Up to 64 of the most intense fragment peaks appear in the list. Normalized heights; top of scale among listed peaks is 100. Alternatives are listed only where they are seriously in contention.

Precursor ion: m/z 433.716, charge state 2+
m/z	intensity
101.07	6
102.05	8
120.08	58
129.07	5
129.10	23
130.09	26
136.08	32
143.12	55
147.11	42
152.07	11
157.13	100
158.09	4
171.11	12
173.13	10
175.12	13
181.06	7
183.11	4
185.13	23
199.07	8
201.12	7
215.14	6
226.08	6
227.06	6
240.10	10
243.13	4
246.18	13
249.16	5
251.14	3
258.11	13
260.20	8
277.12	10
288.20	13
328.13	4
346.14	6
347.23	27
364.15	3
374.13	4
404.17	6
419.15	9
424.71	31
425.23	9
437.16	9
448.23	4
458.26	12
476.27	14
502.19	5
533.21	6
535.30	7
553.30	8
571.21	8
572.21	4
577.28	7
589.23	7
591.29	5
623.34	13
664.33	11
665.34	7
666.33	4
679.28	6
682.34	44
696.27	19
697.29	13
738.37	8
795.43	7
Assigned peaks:
| m/z | ion |
|---|---|
| 147.11 | y1 |
| 260.20 | y2 |
| 347.23 | y3 |
| 476.27 | y4 |
| 623.34 | y5 |
| 738.37 | y6 |
| 129.10 | y1-H2O |
| 130.09 | y1-NH3 |
| 458.26 | y4-H2O |
| 226.08 | b2-H2O |
| 227.06 | b2-NH3 |
| 374.13 | b3-NH3 |
| 502.19 | b4-H2O |
| 589.23 | b5-H2O |
| 101.07 | a1 |
| 424.71 | precursor-H2O++ |
| 346.14 | int FES-H2O |
| 364.15 | int FES |
| 102.05 | imm. E |
| 120.08 | imm. F |
Leading candidate: QDFESLK
P(correct): 0.99
Modifications: none | Calculated monoisotopic mass: 865.4181 Da | Explained intensity: 36% | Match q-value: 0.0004 | Species: Marchantia polymorpha | Neutral mass: 865.417 Da

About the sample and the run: In terms of species, the sample is from Marchantia polymorpha. Sample details: run type: fraction series; material: thallus with rhizoids; pooled conditions: Tak-1, Tak-2, Mpfer-1, Mpmri-1; extract: strong cation exchange fractionation; fraction: SCX fraction 6. Digestion was done with trypsin. Spectra were recorded on Q Exactive Plus using HCD fragmentation.